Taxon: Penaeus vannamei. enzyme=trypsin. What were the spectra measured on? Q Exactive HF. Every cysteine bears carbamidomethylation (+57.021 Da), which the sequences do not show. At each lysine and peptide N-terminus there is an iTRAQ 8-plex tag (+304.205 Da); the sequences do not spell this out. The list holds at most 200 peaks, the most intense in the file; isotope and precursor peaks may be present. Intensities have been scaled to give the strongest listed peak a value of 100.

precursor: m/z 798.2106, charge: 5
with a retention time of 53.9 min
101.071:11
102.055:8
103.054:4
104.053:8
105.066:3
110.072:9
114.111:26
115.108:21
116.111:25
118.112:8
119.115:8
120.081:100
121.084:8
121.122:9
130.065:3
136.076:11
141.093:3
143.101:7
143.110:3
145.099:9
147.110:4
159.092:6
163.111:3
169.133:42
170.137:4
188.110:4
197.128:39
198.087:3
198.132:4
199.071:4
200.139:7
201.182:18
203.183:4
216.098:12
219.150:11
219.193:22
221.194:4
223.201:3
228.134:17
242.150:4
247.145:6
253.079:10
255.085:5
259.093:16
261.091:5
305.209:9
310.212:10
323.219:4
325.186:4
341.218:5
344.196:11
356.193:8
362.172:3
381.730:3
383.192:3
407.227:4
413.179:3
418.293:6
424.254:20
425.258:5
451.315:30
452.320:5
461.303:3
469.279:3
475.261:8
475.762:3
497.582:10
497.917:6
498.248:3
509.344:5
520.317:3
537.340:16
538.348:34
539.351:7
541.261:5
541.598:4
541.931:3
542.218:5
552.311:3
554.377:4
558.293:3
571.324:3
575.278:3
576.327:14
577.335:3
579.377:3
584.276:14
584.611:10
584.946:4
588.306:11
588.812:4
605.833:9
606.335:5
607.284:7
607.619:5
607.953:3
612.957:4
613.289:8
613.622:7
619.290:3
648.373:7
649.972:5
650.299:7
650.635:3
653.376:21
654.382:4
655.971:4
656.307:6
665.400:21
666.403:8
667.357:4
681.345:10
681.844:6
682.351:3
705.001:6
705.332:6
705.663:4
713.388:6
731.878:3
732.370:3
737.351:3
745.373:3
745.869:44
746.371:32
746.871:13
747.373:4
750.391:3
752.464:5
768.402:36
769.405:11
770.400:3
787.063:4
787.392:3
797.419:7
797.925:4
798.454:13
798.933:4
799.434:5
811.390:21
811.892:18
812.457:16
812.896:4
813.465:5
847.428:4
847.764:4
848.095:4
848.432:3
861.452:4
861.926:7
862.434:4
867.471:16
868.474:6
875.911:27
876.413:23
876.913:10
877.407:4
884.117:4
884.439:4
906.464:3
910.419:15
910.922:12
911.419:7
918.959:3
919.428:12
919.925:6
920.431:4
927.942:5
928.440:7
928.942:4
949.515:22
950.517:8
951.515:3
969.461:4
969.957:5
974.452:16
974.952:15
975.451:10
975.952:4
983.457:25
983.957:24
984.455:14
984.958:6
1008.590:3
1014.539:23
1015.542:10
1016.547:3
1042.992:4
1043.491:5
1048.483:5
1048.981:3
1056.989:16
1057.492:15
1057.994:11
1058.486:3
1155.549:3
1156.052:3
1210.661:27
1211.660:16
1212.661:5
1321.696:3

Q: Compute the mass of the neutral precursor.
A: Multiplying (m/z − 1.00728) by 5 gives a neutral mass of 3986.017 Da.

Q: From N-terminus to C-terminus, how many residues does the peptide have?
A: It has 29 residues.

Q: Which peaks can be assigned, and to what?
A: y1+ +K 451.315; y2+ +S 538.348; y3+ +D 653.376; y4+ +D 768.402; y5+ +V 867.471; y6+ +F 1014.539; y8+ +PV 1210.661; y8++ 605.833; b2+ +GV 461.303; b3+ +D 576.327; b4+ +H 713.388; b5+ +V 812.457; b6+ +H 949.515; b6++ 475.261; b8++ +PE 588.306; b9++ +W 681.345; b10++ +E 745.869; b10+++ 497.582; b11++ +M 811.390; b11+++ 541.261; b12++ +E 875.911; b12+++ 584.276; b13++ +S 919.428; b13+++ 613.289; b14++ +Q 983.457; b14+++ 655.971; b15++ +F 1056.989; b15+++ 705.001; b16+++ +P 737.351; y4-H2O+ 750.391; y9-NH3+ 1321.696; b13-H2O++ 910.419; b14-H2O++ 974.452; b15-NH3++ 1048.483; internal PV-CO 169.133; internal PV 197.128; internal SQ-H2O 198.087; internal IN-CO 200.139; internal SQ 216.098; internal VF-CO 219.150; internal IN 228.134; internal LQ 242.150; internal VF 247.145; internal EM 261.091; internal PVI 310.212; internal QPV 325.186; internal INL 341.218; internal FPV 344.196; internal NLQ 356.193; internal FVD 362.172; internal PEW 413.179; internal PVIN 424.254; internal INLQ 469.279; internal PVINL 537.340; internal PVFVD 558.293; internal PVINLQ 665.400; Q immonium 101.071; E immonium 102.055; M immonium 104.053; H immonium 110.072; W immonium 159.092; tag reporter 114.111; tag reporter 115.108; tag reporter 116.111; tag reporter 118.112; tag reporter 119.115; tag reporter 121.122; internal PV-CO iso1 170.137; internal PV iso1 198.132; internal PVIN iso1 425.258; y1+ iso1 452.320; b6++ iso1 475.762; b10+++ iso1 497.917; b10+++ iso2 498.248; y2+ iso1 539.351; b11+++ iso1 541.598; b11+++ iso2 541.931; b3+ iso1 577.335; b12+++ iso1 584.611; b12+++ iso2 584.946; b8++ iso1 588.812; y8++ iso1 606.335; b13+++ iso1 613.622; y3+ iso1 654.382; b14+++ iso1 656.307; internal PVINLQ iso1 666.403; b9++ iso1 681.844; b9++ iso2 682.351; b15+++ iso1 705.332; b15+++ iso2 705.663; b10++ iso1 746.371; b10++ iso2 746.871; b10++ iso3 747.373; y4+ iso1 769.405; b11++ iso1 811.892; b5+ iso1 813.465; y5+ iso1 868.474; b12++ iso1 876.413; b12++ iso2 876.913; b12++ iso3 877.407; b13-H2O++ iso1 910.922; b13-H2O++ iso2 911.419; b13++ iso1 919.925; b13++ iso2 920.431; b6+ iso1 950.517; b6+ iso2 951.515; b14-H2O++ iso1 974.952; b14-H2O++ iso2 975.451; b14-H2O++ iso3 975.952; b14++ iso1 983.957; b14++ iso2 984.455; b14++ iso3 984.958; y6+ iso1 1015.542; y6+ iso2 1016.547; b15-NH3++ iso1 1048.981; b15++ iso1 1057.492; b15++ iso2 1057.994; b15++ iso3 1058.486; y8+ iso1 1211.660; y8+ iso2 1212.661

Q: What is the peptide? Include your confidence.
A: GVDHVHPEWEMESQFPVINLQPVFVDDSK (0.99)

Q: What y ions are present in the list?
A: y1, y2, y3, y4, y5, y6 and y8.

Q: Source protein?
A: glutamyl aminopeptidase (C7M84_011596, A0A3R7NYB6), residues 170 to 198.

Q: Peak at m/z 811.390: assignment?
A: m/z 811.390: b11++, the first 11 residues (GVDHVHPEWEM), charge 2+.

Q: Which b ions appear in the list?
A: b2, b3, b4, b5, b6, b8, b9, b10, b11, b12, b13, b14, b15 and b16.